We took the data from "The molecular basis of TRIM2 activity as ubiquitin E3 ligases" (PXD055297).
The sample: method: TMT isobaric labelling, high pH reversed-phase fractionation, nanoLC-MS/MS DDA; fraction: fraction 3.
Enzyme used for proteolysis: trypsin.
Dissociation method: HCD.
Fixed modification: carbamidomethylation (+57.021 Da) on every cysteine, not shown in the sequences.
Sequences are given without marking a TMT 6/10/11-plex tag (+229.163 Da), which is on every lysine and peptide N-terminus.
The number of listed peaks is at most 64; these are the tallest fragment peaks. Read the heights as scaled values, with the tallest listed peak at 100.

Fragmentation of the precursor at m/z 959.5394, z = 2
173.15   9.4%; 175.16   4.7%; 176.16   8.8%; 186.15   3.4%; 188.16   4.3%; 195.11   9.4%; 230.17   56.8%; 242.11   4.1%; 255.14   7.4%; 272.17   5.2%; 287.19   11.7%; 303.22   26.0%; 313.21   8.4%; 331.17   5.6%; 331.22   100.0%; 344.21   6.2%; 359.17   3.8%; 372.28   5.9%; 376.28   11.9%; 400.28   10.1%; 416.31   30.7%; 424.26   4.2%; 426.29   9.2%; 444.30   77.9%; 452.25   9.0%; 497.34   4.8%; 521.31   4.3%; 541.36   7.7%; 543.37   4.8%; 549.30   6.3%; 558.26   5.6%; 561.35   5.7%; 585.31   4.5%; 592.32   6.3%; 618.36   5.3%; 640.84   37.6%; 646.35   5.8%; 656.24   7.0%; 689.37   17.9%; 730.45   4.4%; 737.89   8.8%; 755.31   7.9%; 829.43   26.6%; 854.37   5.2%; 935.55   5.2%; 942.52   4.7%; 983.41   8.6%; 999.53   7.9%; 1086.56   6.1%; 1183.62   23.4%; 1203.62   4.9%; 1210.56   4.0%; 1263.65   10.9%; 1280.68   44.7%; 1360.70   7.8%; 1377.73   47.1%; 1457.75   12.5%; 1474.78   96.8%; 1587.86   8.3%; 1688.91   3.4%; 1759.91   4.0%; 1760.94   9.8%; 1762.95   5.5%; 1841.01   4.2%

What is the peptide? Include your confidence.
TLPPPPSGLPFNAQPR, confident

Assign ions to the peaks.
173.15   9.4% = ?; 175.16   4.7% = ?; 176.16   8.8% = ?; 186.15   3.4% = ?; 188.16   4.3% = ?; 195.11   9.4% = int(PP); 230.17   56.8% = cleaved tag; 242.11   4.1% = int(PSG); 255.14   7.4% = y2-NH3; 272.17   5.2% = y2; 287.19   11.7% = ?; 303.22   26.0% = a1; 313.21   8.4% = ?; 331.17   5.6% = ?; 331.22   100.0% = b1; 344.21   6.2% = ?; 359.17   3.8% = int(PFN); 372.28   5.9% = ?; 376.28   11.9% = ?; 400.28   10.1% = ?; 416.31   30.7% = a2; 424.26   4.2% = ?; 426.29   9.2% = b2-H2O; 444.30   77.9% = b2; 452.25   9.0% = int(PPSGL); 497.34   4.8% = ?; 521.31   4.3% = ?; 541.36   7.7% = b3; 543.37   4.8% = ?; 549.30   6.3% = int(PPPSGL); 558.26   5.6% = int(PFNAQ); 561.35   5.7% = ?; 585.31   4.5% = y5; 592.32   6.3% = y11++; 618.36   5.3% = ?; 640.84   37.6% = y12++; 646.35   5.8% = ?; 656.24   7.0% = ?; 689.37   17.9% = y13++; 730.45   4.4% = ?; 737.89   8.8% = y14++; 755.31   7.9% = ?; 829.43   26.6% = y7; 854.37   5.2% = ?; 935.55   5.2% = ?; 942.52   4.7% = y8; 983.41   8.6% = ?; 999.53   7.9% = y9; 1086.56   6.1% = y10; 1183.62   23.4% = y11; 1203.62   4.9% = ?; 1210.56   4.0% = ?; 1263.65   10.9% = y12-NH3; 1280.68   44.7% = y12; 1360.70   7.8% = y13-NH3; 1377.73   47.1% = y13; 1457.75   12.5% = y14-NH3; 1474.78   96.8% = y14; 1587.86   8.3% = y15; 1688.91   3.4% = ?; 1759.91   4.0% = ?; 1760.94   9.8% = ?; 1762.95   5.5% = ?; 1841.01   4.2% = ?

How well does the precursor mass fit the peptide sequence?
theoretical_mz=959.5410; error=-1.7 ppm.